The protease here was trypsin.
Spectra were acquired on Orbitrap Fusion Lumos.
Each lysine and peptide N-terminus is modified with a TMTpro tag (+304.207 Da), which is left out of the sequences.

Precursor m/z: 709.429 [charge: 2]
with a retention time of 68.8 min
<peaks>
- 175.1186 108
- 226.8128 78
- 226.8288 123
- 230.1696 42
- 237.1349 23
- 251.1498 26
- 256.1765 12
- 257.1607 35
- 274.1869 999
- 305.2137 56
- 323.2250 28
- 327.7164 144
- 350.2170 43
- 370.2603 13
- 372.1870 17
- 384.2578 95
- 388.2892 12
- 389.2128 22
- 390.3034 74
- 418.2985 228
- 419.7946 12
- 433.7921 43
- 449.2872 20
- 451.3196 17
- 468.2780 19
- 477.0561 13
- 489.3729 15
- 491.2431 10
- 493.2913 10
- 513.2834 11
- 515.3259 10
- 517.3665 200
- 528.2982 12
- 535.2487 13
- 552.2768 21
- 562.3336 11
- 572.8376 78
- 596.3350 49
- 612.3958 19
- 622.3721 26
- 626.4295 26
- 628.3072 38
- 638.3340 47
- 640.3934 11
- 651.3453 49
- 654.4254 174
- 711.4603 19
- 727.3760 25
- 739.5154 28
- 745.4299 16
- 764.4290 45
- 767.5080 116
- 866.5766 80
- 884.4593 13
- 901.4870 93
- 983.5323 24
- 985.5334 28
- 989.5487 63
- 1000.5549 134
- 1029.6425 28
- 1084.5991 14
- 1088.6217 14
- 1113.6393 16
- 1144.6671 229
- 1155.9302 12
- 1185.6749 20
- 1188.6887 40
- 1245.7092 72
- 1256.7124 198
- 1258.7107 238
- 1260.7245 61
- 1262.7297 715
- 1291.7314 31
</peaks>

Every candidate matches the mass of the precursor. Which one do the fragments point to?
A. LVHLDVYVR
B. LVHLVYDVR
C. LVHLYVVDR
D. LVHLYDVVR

Final answer: B, LVHLVYDVR. Matched b and y ion counts: 14 for A, 20 for B, 14 for C and 14 for D.

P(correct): 0.99
Peak annotations: 175.1186 is y1, 237.1349 is int. VH, 251.1498 is int. HL, 256.1765 is y2-H2O, 257.1607 is y2-NH3, 274.1869 is y2, 305.2137 is tag ion, 350.2170 is int. VHL, 372.1870 is y3-NH3, 384.2578 is b4(2+), 389.2128 is y3, 390.3034 is a1, 418.2985 is b1, 433.7921 is b5(2+), 449.2872 is int. VHLV, 489.3729 is a2, 513.2834 is int. HLVY, 515.3259 is b6(2+), 517.3665 is b2, 535.2487 is y4-NH3, 552.2768 is y4, 572.8376 is b7(2+), 622.3721 is b8(2+), 626.4295 is a3, 651.3453 is y5, 654.4254 is b3, 739.5154 is a4, 764.4290 is y6, 767.5080 is b4, 866.5766 is b5, 884.4593 is y7-NH3, 901.4870 is y7, 983.5323 is y8-NH3, 1000.5549 is y8, 1029.6425 is b6, 1144.6671 is b7